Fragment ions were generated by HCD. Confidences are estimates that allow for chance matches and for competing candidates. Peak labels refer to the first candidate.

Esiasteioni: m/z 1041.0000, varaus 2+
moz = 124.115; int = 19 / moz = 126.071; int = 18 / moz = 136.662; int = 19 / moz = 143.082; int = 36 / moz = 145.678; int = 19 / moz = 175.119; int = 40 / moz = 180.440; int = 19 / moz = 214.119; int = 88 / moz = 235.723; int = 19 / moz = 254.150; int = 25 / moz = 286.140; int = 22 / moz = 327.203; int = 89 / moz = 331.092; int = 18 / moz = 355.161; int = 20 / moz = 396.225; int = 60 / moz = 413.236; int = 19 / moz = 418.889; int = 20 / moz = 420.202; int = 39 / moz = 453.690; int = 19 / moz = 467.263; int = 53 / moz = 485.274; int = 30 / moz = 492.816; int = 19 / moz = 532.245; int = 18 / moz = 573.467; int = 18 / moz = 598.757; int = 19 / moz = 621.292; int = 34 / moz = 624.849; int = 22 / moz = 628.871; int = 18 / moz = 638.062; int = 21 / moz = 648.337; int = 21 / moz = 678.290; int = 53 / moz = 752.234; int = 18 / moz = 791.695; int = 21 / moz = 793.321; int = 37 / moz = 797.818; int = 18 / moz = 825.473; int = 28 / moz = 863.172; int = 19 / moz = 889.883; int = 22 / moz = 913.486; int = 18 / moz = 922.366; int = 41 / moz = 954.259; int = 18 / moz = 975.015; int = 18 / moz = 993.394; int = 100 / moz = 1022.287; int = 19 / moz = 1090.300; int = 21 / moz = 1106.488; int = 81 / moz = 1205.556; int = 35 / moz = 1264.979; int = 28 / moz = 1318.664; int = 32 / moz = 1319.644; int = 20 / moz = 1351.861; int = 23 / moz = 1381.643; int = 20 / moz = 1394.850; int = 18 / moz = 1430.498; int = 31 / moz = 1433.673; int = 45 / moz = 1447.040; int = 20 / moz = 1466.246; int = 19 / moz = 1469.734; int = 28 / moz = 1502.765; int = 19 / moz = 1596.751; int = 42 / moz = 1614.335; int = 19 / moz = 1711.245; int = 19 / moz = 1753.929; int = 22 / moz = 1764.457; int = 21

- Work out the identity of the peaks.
    175.119 y1 +R
  420.202 y3 +MN
  678.290 y5 +EE
  793.321 y6 +D
  922.366 y7 +E
  993.394 y8 +A
  1106.488 y9 +L
  1205.556 y10 +V
  1433.673 y12 +DL
  1596.751 y13 +Y
  143.082 b1 +(+43.01)-V
  214.119 b2 +A
  327.203 b3 +L
  485.274 b5 +SA
  648.337 b6 +Y
  396.225 b4-H2O
  467.263 b5-H2O

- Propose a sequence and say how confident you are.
    (+43.01)-VALSAYDLVLAEDEEMNR: 99%